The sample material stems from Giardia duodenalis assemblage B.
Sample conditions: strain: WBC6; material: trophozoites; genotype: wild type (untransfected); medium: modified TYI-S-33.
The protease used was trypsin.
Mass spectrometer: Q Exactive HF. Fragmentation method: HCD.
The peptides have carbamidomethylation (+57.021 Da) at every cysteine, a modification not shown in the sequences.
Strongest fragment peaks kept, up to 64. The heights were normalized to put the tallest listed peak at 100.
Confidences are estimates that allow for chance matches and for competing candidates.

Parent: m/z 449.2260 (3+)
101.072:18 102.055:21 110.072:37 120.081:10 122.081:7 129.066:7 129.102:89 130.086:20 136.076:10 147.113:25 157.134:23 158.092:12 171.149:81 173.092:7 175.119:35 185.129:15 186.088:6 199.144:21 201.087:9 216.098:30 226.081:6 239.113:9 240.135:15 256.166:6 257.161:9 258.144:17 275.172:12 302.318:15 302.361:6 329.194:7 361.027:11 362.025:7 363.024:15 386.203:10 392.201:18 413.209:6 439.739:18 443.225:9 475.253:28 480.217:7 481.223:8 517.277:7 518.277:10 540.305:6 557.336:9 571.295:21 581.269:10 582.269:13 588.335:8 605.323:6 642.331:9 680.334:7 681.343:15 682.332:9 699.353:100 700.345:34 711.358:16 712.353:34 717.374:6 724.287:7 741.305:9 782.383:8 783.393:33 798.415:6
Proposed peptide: QNEEKEIAEQK [0.99]
Modified residues: none
Monoisotopic mass: 1344.6521 Da
Explained intensity: 29%
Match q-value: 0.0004
Measured neutral mass: 1344.656 Da
Residues whose order the peaks leave open: Q1-K5, A8-E9
Peak labels:
101.072 18 a1
102.055 21 imm(E)
110.072 37 none
120.081 10 none
122.081 7 none
129.066 7 none
129.102 89 y1-H2O
130.086 20 y1-NH3
136.076 10 none
147.113 25 y1
157.134 23 none
158.092 12 none
171.149 81 none
173.092 7 none
175.119 35 none
185.129 15 none
186.088 6 none
199.144 21 none
201.087 9 none
216.098 30 none
226.081 6 b2-NH3
239.113 9 none
240.135 15 none
256.166 6 none
257.161 9 y2-H2O
258.144 17 y2-NH3
275.172 12 y2
302.318 15 none
302.361 6 none
329.194 7 none
361.027 11 none
362.025 7 none
363.024 15 none
386.203 10 y3-H2O
392.201 18 none
413.209 6 none
439.739 18 none
443.225 9 precursor-H2O(3+)
475.253 28 y4
480.217 7 none
481.223 8 none
517.277 7 none
518.277 10 none
540.305 6 none
557.336 9 none
571.295 21 none
581.269 10 none
582.269 13 none
588.335 8 y5
605.323 6 none
642.331 9 none
680.334 7 none
681.343 15 none
682.332 9 none
699.353 100 none
700.345 34 y6-NH3
711.358 16 none
712.353 34 none
717.374 6 y6
724.287 7 none
741.305 9 b6-NH3
782.383 8 none
783.393 33 none
798.415 6 none
Apparently also in the isolation window: VVGAGANGPR, charge 2, m/z 449.25; its peaks: y1 175.119, b2 199.144, b3 256.166, y3 329.194, y6 571.295, y7 642.331, y8 699.353